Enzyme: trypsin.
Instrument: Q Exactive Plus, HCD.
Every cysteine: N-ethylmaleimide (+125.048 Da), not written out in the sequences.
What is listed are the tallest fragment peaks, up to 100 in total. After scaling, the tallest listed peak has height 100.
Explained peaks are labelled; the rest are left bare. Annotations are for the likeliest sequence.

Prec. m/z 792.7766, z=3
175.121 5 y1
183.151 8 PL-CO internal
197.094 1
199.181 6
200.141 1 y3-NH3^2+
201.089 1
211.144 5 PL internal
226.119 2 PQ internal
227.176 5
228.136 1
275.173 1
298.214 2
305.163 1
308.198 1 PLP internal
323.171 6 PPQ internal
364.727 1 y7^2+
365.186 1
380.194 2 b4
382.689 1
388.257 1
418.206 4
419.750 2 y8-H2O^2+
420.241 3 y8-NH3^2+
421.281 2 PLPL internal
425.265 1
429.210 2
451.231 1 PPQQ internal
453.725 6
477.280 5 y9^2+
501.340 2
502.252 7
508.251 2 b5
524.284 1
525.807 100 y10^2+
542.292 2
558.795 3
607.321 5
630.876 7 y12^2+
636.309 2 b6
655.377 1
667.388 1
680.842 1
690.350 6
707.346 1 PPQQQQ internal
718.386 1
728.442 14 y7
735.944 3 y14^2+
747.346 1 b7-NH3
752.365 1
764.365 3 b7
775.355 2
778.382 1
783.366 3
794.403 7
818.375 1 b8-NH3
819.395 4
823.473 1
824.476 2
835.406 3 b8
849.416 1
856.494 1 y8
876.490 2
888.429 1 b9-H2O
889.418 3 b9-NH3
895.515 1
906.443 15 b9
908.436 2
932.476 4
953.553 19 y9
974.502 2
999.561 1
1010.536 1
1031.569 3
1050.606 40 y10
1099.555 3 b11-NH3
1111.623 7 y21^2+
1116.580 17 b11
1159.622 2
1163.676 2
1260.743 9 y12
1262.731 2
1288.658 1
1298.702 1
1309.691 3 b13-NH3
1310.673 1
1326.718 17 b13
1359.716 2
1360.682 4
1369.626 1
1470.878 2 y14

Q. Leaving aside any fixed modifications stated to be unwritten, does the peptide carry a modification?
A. The answer is no.

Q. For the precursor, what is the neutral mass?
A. M = (m/z − 1.00728) × 3 = 2375.308 Da.

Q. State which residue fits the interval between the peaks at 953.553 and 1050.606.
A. Gap of 97.053 observed, consistent with residue mass 97.053 for proline (P).

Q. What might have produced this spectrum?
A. GPPQQQQAAPLPLPPQPAGSIKR (0.95) or PGPQQQQAAPLPLPPQPAGSIKR (0.05)
The peaks leave doubt about the order of one residue pair.

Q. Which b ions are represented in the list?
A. b4, b5, b6, b7, b8, b9, b11 and b13.

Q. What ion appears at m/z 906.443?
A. m/z 906.443 corresponds to b9, i.e. the first 9 residues (GPPQQQQAA), charge 1+.

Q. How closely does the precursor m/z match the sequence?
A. With a calculated m/z of 792.7764, the error comes to +0.3 ppm.